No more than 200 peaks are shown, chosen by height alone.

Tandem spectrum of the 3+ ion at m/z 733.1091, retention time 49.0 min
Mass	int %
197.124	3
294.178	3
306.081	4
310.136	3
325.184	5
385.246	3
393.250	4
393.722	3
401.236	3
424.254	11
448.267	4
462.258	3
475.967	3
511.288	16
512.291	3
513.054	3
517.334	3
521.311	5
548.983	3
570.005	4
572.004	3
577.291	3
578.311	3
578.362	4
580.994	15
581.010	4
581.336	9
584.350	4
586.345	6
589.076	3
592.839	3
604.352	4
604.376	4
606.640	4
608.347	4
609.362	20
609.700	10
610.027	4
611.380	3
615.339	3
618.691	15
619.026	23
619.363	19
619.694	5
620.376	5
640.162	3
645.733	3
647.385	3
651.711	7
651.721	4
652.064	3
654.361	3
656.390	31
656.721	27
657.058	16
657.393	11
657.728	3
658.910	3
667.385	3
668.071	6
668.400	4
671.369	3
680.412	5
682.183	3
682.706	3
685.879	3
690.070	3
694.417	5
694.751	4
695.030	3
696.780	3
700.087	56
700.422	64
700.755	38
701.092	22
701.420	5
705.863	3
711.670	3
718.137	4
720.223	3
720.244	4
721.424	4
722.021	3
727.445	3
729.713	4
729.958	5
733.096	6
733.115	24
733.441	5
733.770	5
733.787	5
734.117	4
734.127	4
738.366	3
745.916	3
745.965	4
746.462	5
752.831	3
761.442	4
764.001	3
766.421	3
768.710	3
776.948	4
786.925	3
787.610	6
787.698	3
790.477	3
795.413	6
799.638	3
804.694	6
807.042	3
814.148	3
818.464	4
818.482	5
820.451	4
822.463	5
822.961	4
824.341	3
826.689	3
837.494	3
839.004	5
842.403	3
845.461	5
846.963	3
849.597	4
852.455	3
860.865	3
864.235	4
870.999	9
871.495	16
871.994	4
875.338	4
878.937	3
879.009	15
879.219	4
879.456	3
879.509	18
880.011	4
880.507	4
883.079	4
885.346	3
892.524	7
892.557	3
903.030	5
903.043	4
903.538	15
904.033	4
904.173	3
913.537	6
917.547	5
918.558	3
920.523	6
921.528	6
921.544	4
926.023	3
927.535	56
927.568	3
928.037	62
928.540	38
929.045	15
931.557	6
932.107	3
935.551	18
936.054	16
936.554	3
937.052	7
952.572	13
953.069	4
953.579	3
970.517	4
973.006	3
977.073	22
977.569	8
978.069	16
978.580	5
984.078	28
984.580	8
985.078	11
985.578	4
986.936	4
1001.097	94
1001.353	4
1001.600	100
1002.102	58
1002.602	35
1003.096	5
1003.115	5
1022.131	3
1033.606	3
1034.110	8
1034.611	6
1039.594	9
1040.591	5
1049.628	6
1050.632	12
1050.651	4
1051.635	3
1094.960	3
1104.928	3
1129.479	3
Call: VPPVQVSPLIKFGRYSALII
Reliability: 99%
Also possible: none
Mods: none
Calculated mass: 2196.3034 Da
Mass error: +0.9 ppm
Protein: ATP synthase F(0) complex subunit e, mitochondrial (Atp5me, Q06185)
Organism: Mus musculus
Labelled peaks: 294.18 = b3; 325.18 = int(PVQ); 385.25 = int(SALI); 393.25 = b4; 424.25 = int(PVQV); 511.29 = y9-H2O²⁺; 521.31 = b5; 584.35 = y10²⁺; 620.38 = b6; 700.09 = y19³⁺; 700.42 = y19³⁺ M+1; 700.76 = y19³⁺ M+2; 701.09 = y19³⁺ M+3; 727.45 = p-NH3³⁺; 745.97 = y13²⁺; 746.46 = y13²⁺ M+1; 818.48 = y7-NH3; 839.00 = y15²⁺; 892.52 = y8; 903.04 = y16²⁺; 917.55 = b9; 918.56 = b9 M+1; 920.52 = b17²⁺; 952.57 = y17²⁺; 953.07 = y17²⁺ M+1; 977.07 = b18²⁺; 977.57 = b18²⁺ M+1; 978.07 = b18²⁺ M+2; 1001.10 = y18²⁺; 1001.60 = y18²⁺ M+1; 1002.10 = y18²⁺ M+2; 1002.60 = y18²⁺ M+3; 1033.61 = b19²⁺; 1034.11 = b19²⁺ M+1; 1034.61 = b19²⁺ M+2; 1039.59 = y9; 1040.59 = y9 M+1; 1049.63 = y19²⁺

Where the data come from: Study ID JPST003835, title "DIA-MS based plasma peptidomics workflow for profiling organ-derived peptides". This sample is of Mus musculus origin. Sample conditions: material: kidney; extract: endogenous peptide extract. These are peptides measured without any protease digest. Acquisition was done on timsTOF HT.